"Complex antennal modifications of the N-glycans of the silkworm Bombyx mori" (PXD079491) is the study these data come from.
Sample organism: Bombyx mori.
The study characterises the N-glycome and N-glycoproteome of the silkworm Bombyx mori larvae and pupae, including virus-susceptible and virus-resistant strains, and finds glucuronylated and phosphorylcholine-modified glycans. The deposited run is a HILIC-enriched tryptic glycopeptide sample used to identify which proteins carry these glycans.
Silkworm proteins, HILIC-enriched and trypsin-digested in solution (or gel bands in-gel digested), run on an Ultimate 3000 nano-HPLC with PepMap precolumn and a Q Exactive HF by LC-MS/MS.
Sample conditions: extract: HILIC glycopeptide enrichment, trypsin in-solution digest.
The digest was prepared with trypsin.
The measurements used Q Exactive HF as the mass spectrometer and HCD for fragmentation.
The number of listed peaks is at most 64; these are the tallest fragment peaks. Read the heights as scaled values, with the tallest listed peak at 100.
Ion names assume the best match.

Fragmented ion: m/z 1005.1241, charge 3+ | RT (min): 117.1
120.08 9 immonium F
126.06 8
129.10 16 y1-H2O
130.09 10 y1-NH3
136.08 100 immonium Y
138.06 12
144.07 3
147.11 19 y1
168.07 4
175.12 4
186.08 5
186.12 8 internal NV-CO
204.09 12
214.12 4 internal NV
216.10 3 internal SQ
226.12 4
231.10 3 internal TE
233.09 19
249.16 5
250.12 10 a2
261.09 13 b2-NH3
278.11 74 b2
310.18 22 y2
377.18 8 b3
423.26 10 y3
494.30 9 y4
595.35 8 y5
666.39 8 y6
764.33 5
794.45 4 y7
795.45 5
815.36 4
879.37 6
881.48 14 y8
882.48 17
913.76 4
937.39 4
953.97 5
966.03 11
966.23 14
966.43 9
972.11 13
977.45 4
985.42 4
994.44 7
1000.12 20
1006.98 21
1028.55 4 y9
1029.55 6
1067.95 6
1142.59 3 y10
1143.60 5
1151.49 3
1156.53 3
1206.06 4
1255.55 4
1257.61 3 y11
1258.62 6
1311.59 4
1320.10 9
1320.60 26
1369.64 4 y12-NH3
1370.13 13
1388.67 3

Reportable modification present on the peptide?
No, none.

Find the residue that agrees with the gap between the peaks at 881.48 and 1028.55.
Difference 147.07, in line with phenylalanine (F) (residue mass 147.07).

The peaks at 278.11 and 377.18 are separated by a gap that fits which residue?
The distance between the peaks is 99.07, which fits the residue mass of valine (V), 99.07.

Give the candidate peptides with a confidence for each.
YNVGGDVDRYDSGQTEDNFSQATALYK 99%

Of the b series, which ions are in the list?
b2 and b3.

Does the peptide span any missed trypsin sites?
1 missed, following R9.